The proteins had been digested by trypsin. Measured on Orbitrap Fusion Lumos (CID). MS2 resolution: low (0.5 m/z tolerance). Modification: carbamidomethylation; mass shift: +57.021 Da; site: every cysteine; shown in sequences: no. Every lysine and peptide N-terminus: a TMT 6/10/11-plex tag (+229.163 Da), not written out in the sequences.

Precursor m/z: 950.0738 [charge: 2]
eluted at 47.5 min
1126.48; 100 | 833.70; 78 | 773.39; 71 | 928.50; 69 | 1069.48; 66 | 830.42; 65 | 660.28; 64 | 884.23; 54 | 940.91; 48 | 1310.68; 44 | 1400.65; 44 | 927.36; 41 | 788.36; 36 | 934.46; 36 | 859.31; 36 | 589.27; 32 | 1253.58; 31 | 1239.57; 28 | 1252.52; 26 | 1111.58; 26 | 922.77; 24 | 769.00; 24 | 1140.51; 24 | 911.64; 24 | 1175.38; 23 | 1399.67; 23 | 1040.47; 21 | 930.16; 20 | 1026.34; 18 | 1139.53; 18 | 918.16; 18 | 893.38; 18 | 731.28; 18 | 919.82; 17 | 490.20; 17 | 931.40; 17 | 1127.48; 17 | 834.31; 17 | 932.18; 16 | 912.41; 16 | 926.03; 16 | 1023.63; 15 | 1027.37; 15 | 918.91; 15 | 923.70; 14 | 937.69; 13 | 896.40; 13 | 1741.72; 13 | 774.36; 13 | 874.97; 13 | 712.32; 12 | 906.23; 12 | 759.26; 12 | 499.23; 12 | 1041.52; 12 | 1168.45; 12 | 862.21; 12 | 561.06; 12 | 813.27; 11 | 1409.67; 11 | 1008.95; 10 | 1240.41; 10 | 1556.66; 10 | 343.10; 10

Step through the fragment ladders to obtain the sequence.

Neutral precursor mass: 1898.133 Da, from m/z 950.0738 at charge 2+.

y series (read from the C-terminus; start 19.018, water plus a proton):
y(n) 731.28: +712.26 = an unresolved gap
y(n) 788.36: +57.08 = G
y(n) 859.31: +70.95 = A
y(n) 1069.48: +210.17 = a gap, perhaps L/I + P
y(n) 1126.48: +57.00 = G
y(n) 1239.57: +113.09 = L/I
y(n) 1310.68: +71.11 = A
y(n) 1409.67: +98.99 = V
y(n) 1556.66: +146.99 = F
Last y ion to MH+: 342.48 = L/I with the terminal +229.16

The b-ion series, read from the N-terminus, with a start of 1.007 (one proton):
b1 343.10: +342.09 = L/I with the terminal +229.16
b2 490.20: +147.10 = F
b3 589.27: +99.07 = V
b4 660.28: +71.01 = A
b5 773.39: +113.11 = L/I
b6 830.42: +57.03 = G
b7 927.36: +96.94 = P
b8 1040.47: +113.11 = L/I
b9 1111.58: +71.11 = A

The steps fix LFVALGPLAG<712.26>, where a mass stands for residues that they leave open. Mass does not tell L from I, so L stands for either.

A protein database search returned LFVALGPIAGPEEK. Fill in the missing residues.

712.26 = PEEK(+229.16) (calculated 712.396)
Whole peptide: calculated 1898.128 Da, measured 1898.133.

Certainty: 0.99
Assignments:
m/z 1126.48: y_9
m/z 773.39: b_5
m/z 1069.48: y_8
m/z 830.42: b_6
m/z 660.28: b_4
m/z 940.91: precursor-H2O++
m/z 1310.68: y_11
m/z 927.36: b_7
m/z 788.36: y_5
m/z 859.31: y_6
m/z 589.27: b_3
m/z 1239.57: y_10
m/z 1111.58: b_9
m/z 1040.47: b_8
m/z 731.28: y_4
m/z 490.20: b_2
m/z 1127.48: y_9 isotope
m/z 774.36: b_5 isotope
m/z 1041.52: b_8 isotope
m/z 1409.67: y_12
m/z 1240.41: y_10 isotope
m/z 1556.66: y_13
m/z 343.10: b_1